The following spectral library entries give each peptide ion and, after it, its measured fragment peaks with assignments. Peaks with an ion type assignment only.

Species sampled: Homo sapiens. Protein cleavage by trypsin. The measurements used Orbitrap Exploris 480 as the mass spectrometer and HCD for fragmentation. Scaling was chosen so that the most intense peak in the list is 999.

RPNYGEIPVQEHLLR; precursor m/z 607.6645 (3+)
#1 1026.537 113 b9
#2 998.540 63 a9
#3 991.569 569 y8
#4 974.542 55 y8-17
#5 894.517 212 y7
#6 830.417 798 b7
#7 802.421 174 a7
#8 795.448 541 y6
#9 778.423 85 y6-17
#10 717.333 999 b6
#11 689.338 70 a6
#12 667.389 230 y5
#13 588.288 69 b5
#14 538.347 187 y4
#15 496.289 397 y8^2+
#16 487.777 63 y8-17^2+
#17 464.239 46 b8^2+
#18 401.287 71 y3
#19 398.228 46 y6^2+
#20 389.717 81 y6-17^2+
#21 389.222 63 y6-18^2+
#22 325.188 82 int. PVQ
#23 288.203 57 y2
#24 269.677 62 y4^2+
#25 227.177 48 int. LL
#26 199.181 101 int. LL-28
#27 197.129 92 int. PV
#28 175.119 140 y1
#29 169.134 170 int. PV-28
Reliability: 99%

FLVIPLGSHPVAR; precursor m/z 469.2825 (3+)
#1 933.526 508 y9
#2 836.475 253 y8
#3 723.390 493 y7
#4 666.372 62 y6
#5 579.336 106 y5
#6 523.811 75 y10^2+
#7 492.258 74 int. PLGSH
#8 467.268 999 y9^2+
#9 458.263 63 y9-18^2+
#10 442.279 255 y4
#11 418.741 109 y8^2+
#12 362.200 122 y7^2+
#13 360.229 119 b3
#14 268.166 43 int. PLG
#15 261.161 565 b2
#16 235.118 44 int. HP
#17 233.165 810 a2
#18 213.161 141 int. LV
#19 211.145 132 int. IP
#20 185.165 282 int. LV-28
#21 183.149 278 int. IP-28
#22 175.119 101 y1
Reliability: 99%